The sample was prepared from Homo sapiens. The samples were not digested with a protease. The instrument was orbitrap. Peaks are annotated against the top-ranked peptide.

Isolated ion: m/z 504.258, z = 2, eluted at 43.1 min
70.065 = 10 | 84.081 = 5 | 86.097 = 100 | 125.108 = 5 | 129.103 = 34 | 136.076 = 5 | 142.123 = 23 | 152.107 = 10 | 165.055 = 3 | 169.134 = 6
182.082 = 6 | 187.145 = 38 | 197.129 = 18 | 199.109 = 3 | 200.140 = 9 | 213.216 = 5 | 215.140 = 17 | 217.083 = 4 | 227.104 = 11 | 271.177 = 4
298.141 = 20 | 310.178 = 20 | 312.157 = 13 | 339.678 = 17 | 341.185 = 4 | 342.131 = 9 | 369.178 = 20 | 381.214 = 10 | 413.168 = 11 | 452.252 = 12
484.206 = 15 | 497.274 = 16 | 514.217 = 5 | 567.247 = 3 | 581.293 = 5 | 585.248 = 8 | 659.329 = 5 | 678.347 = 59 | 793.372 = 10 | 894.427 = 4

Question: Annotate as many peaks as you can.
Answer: 182.082 (y1 +Y); 310.178 (y2 +K); 381.214 (y3 +A); 452.252 (y4 +A); 581.293 (y5 +E); 678.347 (y6 +P); 339.678 (y6(2+)); 793.372 (y7 +D); 894.427 (y8 +T); 215.140 (b2 +LT); 197.129 (b2-H2O); 312.157 (b3-H2O); 187.145 (a2); 199.109 (PE-CO internal); 200.140 (AK internal); 217.083 (TD internal); 227.104 (PE internal); 271.177 (AAK internal); 298.141 (PEA internal); 342.131 (DPE internal); 369.178 (PEAA internal); 413.168 (DPEA internal); 497.274 (PEAAK internal); 70.065 (immonium P); 84.081 (immonium K-NH3); 86.097 (immonium L/I); 136.076 (immonium Y)

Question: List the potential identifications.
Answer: LTDPEAAKY - 99%

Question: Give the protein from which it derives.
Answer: Lysosomal acid glucosylceramidase (GBA1, P04062), residues 335 to 343.

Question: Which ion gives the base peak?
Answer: m/z 86.097 = immonium L/I; the immonium ion of leucine or isoleucine.

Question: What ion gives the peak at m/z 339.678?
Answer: That peak, m/z 339.678, is y6(2+): the last 6 residues (PEAAKY), charge 2+.

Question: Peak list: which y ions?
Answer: y1, y2, y3, y4, y5, y6, y7 and y8.